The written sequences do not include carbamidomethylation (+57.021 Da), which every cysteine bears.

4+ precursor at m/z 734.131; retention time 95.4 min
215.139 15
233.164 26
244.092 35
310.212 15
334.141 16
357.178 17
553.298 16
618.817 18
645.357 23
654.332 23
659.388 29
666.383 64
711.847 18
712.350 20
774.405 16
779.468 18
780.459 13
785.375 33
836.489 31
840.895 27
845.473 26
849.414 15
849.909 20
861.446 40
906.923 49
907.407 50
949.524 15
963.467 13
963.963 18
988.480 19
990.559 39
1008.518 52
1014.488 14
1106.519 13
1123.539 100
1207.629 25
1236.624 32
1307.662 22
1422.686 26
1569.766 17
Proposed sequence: IPVIENLGATLDQFDAIDFSDNEIRK (prob. 99%)
Elemental formula: C130H205N33O44; Share of listed intensity explained: 80%; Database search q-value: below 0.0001; Protein's organism: Homo sapiens
Peak annotations: 659.388 -> y5, 774.405 -> y6, 861.446 -> y7, 1008.518 -> y8, 1123.539 -> y9, 1236.624 -> y10, 618.817 -> y10 2+, 1307.662 -> y11, 654.332 -> y11 2+, 1422.686 -> y12, 711.847 -> y12 2+, 1569.766 -> y13, 785.375 -> y13 2+, 849.414 -> y14 2+, 906.923 -> y15 2+, 963.467 -> y16 2+, 310.212 -> b3, 666.383 -> b6, 779.468 -> b7, 836.489 -> b8, 1106.519 -> y9-NH3, 840.895 -> y14-NH3 2+, 990.559 -> b10-H2O, 215.139 -> TL internal, 244.092 -> EN internal, 334.141 -> FDA internal, 357.178 -> IEN internal, 553.298 -> PVIEN internal, 712.350 -> y12 2+ isotope, 849.909 -> y14 2+ isotope, 963.963 -> y16 2+ isotope

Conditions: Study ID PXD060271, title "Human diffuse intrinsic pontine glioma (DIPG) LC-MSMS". Sample source (organism): Homo sapiens. Conditions of this sample: material: cells; extract: anti-Flag immunoprecipitation. Protease for the digest: trypsin. The measurements used Q Exactive HF as the mass spectrometer and HCD for fragmentation.